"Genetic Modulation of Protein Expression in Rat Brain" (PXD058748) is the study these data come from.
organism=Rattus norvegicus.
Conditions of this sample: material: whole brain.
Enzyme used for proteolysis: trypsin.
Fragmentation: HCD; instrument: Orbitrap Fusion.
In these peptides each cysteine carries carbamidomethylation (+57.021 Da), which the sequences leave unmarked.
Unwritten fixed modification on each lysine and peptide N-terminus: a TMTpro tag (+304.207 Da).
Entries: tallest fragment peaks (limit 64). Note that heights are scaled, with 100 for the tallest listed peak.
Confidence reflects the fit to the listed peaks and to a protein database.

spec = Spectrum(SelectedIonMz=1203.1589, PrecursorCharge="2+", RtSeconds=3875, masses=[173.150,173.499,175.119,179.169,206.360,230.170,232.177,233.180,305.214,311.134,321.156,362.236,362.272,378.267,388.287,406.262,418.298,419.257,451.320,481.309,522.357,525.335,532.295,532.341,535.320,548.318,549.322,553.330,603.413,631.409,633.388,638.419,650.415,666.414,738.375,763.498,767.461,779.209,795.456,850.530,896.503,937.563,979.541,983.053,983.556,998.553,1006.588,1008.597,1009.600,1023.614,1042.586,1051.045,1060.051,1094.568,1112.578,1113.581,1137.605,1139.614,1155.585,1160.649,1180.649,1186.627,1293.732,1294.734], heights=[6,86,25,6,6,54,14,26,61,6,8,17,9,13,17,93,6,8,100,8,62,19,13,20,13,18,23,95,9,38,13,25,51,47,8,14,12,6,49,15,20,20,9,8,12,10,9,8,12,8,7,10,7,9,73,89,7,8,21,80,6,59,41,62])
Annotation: y1 +K (451.320) | y2 +A (522.357) | y3 +Q (650.415) | y4 +L (763.498) | y5 +S (850.530) | y6 +S (937.563) | y7 +A (1008.597) | y10 +PST (1293.732) | b1 +T (406.262) | b2 +F (553.330) | b3 +I (666.414) | b4 +E (795.456) | b5 +T (896.503) | b7 +TD (1112.578) | y3-NH3 (633.388) | b2-H2O (535.320) | b6-H2O (979.541) | b7-H2O (1094.568) | a1 (378.267) | a2 (525.335) | a3 (638.419) | a4 (767.461) | intact tag (305.214) | b7 13C (1113.581) | y10 13C (1294.734)
Likeliest peptide: TFIETTDPSTASSLQAK
Probability: 99%
Runners-up: none close
Elemental formula: C93[13C]14H175N21[15N]4O36 | Observed mass: 2404.303 Da | Residues the ladder does not order: T6-D7, P8-T10